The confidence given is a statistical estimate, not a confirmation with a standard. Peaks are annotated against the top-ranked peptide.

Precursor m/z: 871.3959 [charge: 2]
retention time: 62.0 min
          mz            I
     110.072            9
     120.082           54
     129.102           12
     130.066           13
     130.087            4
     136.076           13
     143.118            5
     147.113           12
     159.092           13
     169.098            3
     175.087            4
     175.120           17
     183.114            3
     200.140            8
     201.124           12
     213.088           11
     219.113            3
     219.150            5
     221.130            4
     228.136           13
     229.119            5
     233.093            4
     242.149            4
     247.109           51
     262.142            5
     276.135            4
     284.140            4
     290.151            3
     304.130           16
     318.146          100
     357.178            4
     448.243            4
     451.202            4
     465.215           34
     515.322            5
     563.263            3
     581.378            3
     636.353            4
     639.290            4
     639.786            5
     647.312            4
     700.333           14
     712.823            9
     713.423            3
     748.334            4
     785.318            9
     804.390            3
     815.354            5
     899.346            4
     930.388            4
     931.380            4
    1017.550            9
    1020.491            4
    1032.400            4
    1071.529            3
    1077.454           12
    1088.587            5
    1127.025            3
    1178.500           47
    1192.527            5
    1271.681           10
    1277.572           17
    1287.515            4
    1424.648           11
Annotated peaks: 110.072 [immonium H], 120.082 [immonium F], 129.102 [y1-H2O], 130.087 [y1-NH3], 147.113 [y1], 183.114 [int. VT-H2O], 201.124 [int. VT], 219.113 [a2], 247.109 [b2], 262.142 [y2], 290.151 [a3], 318.146 [b3], 448.243 [y4], 465.215 [b4], 639.290 [y11++], 639.786 [y11++ M+1], 700.333 [y6], 712.823 [y12++], 748.334 [y13++], 815.354 [y7], 930.388 [y8], 1077.454 [y9], 1178.500 [y10], 1277.572 [y11], 1424.648 [y12]
Possible sequences:
1) (ac)-GFAFVTFDDHDSVDK | 0.99
Explained intensity: 64%
Residues the ladder does not order: G1-F2, H10-D11, S12-V13

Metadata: Sample: Homo sapiens. The digesting enzyme was trypsin. Fragmented using HCD.